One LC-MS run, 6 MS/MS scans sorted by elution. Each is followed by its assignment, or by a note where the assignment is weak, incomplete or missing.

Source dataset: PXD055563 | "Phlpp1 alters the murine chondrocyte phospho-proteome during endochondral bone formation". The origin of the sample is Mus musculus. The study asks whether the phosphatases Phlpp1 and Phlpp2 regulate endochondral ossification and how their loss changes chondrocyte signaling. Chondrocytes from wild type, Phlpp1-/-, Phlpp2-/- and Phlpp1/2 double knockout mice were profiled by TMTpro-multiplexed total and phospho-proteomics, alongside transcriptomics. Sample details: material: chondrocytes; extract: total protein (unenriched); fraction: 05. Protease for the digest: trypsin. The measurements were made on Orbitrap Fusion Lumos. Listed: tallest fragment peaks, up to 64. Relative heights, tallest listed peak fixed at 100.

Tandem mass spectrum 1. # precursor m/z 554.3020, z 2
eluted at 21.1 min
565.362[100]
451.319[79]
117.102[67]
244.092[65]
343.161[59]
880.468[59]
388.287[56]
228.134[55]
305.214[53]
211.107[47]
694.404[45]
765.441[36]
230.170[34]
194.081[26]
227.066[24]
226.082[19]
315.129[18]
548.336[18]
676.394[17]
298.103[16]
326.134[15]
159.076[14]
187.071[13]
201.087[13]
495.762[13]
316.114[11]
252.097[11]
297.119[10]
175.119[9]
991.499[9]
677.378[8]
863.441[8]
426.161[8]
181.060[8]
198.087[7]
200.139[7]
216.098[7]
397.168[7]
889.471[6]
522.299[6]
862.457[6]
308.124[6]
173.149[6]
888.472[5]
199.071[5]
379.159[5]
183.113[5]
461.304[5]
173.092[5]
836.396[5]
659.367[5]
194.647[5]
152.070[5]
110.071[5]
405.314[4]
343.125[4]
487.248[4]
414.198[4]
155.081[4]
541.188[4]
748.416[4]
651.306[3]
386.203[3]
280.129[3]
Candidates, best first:
#1 VQDAENK(+304.21), 0.99
Assigned peaks:
- int(DA-28), 159.076
- int(AE-28), 173.092
- int(DA), 187.071
- a2, 200.139
- int(AE), 201.087
- b2-17, 211.107
- int(QD-28), 216.098
- b2, 228.134
- int(QD), 244.092
- int(DAE-18), 298.103
- intact tag, 305.214
- int(QDA), 315.129
- int(DAE), 316.114
- b3-17, 326.134
- b3, 343.161
- a4, 386.203
- b4-17, 397.168
- b4, 414.198
- y1, 451.319
- y6-18^2+, 495.762
- y2-17, 548.336
- y2, 565.362
- y3-18, 676.394
- y3-17, 677.378
- y3, 694.404
- y4-17, 748.416
- y4, 765.441
- y5-18, 862.457
- y5-17, 863.441
- y5, 880.468
- y6-17, 991.499

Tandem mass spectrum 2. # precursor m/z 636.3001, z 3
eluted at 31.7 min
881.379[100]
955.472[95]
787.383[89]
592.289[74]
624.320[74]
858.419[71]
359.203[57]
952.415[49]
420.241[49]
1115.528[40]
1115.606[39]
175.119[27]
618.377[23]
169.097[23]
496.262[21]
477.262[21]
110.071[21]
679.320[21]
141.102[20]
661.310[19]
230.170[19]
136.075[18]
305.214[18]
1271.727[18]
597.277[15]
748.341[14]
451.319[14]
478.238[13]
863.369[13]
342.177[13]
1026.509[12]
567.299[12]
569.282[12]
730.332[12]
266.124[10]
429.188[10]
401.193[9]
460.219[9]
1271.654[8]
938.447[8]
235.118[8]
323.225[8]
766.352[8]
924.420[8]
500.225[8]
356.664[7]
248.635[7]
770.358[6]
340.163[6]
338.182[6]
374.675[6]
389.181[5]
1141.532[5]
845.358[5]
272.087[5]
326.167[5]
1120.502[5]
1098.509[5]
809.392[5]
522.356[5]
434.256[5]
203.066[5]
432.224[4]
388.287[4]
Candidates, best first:
#1 (+304.21)-N(+0.98)GDSSDAPAYGAHPSR, 0.99
Assigned peaks:
- immonium H, 110.071
- immonium Y, 136.075
- int(AP-28), 141.102
- int(AP), 169.097
- y1, 175.119
- int(DS), 203.066
- int(HP), 235.118
- y4^2+, 248.635
- int(GAH), 266.124
- intact tag, 305.214
- y3-17, 342.177
- y3, 359.203
- int(PAYG), 389.181
- b1, 420.241
- int(YGAH), 429.188
- int(PAYGA), 460.219
- b2, 477.262
- y9^2+, 478.238
- y4, 496.262
- y5, 567.299
- b3, 592.289
- int(PAYGAH), 597.277
- y6, 624.320
- b4-18, 661.310
- b4, 679.320
- b5-18, 748.341
- b5, 766.352
- y7-17, 770.358
- y7, 787.383
- y8, 858.419
- b6-18, 863.369
- b6, 881.379
- a7, 924.420
- y9-17, 938.447
- b7, 952.415
- y9, 955.472
- y10, 1026.509
- b9, 1120.502
- y11, 1141.532

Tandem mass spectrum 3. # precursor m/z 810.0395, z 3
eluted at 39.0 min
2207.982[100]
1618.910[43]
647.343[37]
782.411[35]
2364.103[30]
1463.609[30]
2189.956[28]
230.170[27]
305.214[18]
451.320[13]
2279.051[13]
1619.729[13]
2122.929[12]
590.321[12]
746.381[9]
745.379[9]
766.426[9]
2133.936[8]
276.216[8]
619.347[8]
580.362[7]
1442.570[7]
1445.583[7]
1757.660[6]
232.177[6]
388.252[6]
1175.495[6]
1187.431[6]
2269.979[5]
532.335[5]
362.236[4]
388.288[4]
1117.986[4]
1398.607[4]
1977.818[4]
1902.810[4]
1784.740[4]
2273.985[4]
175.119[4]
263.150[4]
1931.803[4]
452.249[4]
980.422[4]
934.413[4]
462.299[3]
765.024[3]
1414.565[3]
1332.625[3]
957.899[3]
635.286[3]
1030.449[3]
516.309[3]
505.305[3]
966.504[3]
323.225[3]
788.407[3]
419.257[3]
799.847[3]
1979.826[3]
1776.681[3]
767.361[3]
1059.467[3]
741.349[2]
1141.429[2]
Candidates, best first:
#1 (+304.21)-M(+15.99)QNDSAENETAEGEEK(+304.21) and a sodium ion in place of a proton (+21.982 Da), position not fixed by the fragments, 0.40
Assigned peaks:
- intact tag, 305.214
- y1, 451.320
- b1, 452.249
- b2-64, 516.309
- y2, 580.362
- b4-64, 745.379
- y4, 766.426
- y6, 966.504
- y15-17^2+, 980.422
- y9, 1332.625
- b10-64, 1398.607
- b10-17, 1445.583
- y12, 1619.729
- b14-64, 1784.740

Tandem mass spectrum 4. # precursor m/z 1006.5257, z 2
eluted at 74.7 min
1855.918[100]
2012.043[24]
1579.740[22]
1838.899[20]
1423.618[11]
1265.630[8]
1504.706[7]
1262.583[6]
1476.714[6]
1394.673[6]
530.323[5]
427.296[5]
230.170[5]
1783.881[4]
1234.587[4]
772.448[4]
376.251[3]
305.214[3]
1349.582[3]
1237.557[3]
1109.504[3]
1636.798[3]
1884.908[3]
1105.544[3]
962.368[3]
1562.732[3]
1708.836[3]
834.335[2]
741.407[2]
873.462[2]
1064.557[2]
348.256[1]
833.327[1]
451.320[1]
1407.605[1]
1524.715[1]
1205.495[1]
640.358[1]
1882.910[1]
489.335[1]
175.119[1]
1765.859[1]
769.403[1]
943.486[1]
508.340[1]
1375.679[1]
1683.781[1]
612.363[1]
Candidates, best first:
#1 (+304.21)-ALEESNYELEGK(+304.21), carrying a sodium ion in place of a proton (+21.982 Da) at an undetermined site, 0.40
Assigned peaks:
- intact tag, 305.214
- a1, 348.256
- b1, 376.251
- y1, 451.320
- b2, 489.335
- y2, 508.340
- y6, 1064.557
- a8, 1234.587
- b8, 1262.583
- y8, 1265.630
- b9, 1375.679
- y9, 1394.673
- a10, 1476.714
- b10, 1504.706
- y11, 1636.798
- p, 2012.043

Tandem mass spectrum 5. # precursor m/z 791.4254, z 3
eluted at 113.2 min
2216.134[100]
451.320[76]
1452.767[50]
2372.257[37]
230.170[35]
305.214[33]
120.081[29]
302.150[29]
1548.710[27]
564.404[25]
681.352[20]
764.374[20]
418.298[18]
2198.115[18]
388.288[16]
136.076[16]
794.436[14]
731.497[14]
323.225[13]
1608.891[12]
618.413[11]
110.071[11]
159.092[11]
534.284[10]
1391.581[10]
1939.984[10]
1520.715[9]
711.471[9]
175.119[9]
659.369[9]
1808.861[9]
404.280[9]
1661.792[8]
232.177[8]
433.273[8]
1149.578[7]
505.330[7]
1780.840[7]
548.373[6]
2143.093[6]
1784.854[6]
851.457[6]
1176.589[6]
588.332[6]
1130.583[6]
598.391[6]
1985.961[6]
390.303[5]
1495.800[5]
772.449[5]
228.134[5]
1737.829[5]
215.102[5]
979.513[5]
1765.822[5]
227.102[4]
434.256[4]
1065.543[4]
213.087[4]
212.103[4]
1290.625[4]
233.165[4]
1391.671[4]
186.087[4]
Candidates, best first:
#1 (+304.21)-QSEDLGSQFTEIFIK(+304.21), carrying a sodium ion in place of a proton (+21.982 Da) at an undetermined site, 0.90
Assigned peaks:
- immonium F, 120.081
- intact tag, 305.214
- b1, 433.273
- y1, 451.320
- y2, 564.404
- y3, 711.471
- b4, 764.374
- b8, 1149.578
- y10, 1495.800
- a11, 1520.715
- b11, 1548.710
- y11, 1608.891
- b12, 1661.792
- b13, 1808.861
- y14, 1939.984
- p, 2372.257

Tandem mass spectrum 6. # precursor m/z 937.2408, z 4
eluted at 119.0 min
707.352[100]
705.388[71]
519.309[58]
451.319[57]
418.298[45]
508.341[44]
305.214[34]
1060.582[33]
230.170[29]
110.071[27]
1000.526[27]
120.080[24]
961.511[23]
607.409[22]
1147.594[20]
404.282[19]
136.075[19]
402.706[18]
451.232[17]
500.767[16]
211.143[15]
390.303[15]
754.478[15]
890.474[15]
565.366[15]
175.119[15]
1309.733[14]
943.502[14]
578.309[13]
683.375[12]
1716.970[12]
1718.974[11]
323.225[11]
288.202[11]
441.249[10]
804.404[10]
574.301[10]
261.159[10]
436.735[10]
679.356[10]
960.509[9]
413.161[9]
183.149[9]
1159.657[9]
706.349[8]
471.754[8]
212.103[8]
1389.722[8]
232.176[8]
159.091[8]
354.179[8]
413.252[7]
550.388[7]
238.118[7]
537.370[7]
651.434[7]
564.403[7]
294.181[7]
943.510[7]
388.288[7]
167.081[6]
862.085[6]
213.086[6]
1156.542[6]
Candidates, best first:
#1 (+304.21)-GSEEPPVFLEIHYMGSPNATEAPLVFVGK(+304.21) plus a sodium ion in place of a proton (+21.982 Da), site not determined, 0.40
Assigned peaks:
- immonium H, 110.071
- immonium F, 120.080
- immonium Y, 136.075
- int(PPV), 294.181
- intact tag, 305.214
- int(PPVF), 441.249
- y1, 451.319
- y2, 508.341
- b3, 578.309
- y3, 607.409
- a4, 679.356
- int(PPVFLE), 683.375
- b4, 707.352
- y4, 754.478
- b5, 804.404
- b7, 1000.526
- b8, 1147.594
- b10, 1389.722